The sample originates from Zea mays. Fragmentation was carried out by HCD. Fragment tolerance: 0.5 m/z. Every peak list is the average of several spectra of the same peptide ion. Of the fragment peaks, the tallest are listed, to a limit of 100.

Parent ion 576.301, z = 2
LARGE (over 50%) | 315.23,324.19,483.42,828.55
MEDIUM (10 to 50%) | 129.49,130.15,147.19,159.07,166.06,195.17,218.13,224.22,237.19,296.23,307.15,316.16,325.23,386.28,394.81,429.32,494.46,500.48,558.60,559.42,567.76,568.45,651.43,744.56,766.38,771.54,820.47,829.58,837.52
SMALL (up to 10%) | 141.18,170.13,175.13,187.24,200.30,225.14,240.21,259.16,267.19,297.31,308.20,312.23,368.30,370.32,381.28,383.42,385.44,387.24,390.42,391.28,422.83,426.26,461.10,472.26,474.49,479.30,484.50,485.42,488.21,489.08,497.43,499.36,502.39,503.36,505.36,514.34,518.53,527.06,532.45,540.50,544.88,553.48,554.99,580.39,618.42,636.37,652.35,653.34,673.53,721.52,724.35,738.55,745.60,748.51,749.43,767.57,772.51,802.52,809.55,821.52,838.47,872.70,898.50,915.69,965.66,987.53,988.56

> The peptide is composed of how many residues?
11 residues in total.

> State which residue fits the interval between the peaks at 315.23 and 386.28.
Delta = 71.05; match: alanine (A) (residue mass 71.04).

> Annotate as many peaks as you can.
130.15 → y1-17
147.19 → y1
218.13 → y2
296.23 → a2
315.23 → y3
324.19 → b2
368.30 → y4-18
381.28 → b3
386.28 → y4
387.24 → y4+i
483.42 → y10(2+)
499.36 → y5
567.76 → prec-18(2+)
636.37 → b6-17
653.34 → b6
749.43 → b7-17
766.38 → b7
767.57 → b7+i
771.54 → y8
772.51 → y8+i
820.47 → b8-17
821.52 → b8-17+i
828.55 → y9
829.58 → y9+i
837.52 → b8
838.47 → b8+i
987.53 → b10-18

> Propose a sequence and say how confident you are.
WHGGSQIAPAK 99%